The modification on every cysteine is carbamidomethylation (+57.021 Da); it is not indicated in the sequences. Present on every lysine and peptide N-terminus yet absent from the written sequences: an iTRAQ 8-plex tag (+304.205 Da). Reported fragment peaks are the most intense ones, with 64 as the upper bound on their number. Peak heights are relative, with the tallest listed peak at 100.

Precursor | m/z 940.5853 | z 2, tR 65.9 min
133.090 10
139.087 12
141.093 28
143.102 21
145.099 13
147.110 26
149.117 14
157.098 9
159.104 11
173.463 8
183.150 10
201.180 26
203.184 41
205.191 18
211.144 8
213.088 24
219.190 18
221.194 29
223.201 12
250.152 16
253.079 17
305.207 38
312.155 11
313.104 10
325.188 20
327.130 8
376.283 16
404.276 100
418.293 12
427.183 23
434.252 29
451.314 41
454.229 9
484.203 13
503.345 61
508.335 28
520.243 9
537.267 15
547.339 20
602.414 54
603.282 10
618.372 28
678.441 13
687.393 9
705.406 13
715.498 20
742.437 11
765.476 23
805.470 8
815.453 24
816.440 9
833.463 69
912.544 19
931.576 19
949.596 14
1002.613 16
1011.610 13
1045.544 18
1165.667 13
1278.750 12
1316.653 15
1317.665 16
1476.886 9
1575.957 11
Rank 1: VVVITDAISGLGK - very high, 99%
PTMs: only the fixed ones
Formula: C71[13C]14H150N20[15N]2O24
Calculated monoisotopic mass: 1879.1604 Da
Share of listed intensity explained: 34%
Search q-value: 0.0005
Measured neutral mass: 1879.156 Da
Residues whose order the peaks leave open: T5-D6, G10-L11
Fragment ions: 376.283 a1, 404.276 b1, 451.314 y1, 503.345 b2, 508.335 y2, 602.414 b3, 678.441 y4, 715.498 b4, 765.476 y5, 931.576 b6, 949.596 y7, 1002.613 b7, 1165.667 y9, 1278.750 y10, 1476.886 y12

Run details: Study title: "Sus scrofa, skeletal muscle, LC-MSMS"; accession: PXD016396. In terms of species, the sample is from Sus scrofa domesticus. Sample conditions: run type: fraction series; strain: Duroc x Landrace x Large White crossbred; material: longissimus dorsi skeletal muscle; multiplexed diets: control (1.31% lysine), lysine deficiency (0.83% lysine), lysine rescue, pooled reference; fraction: 10. enzyme=trypsin. Data were collected with HCD fragmentation on Orbitrap Fusion.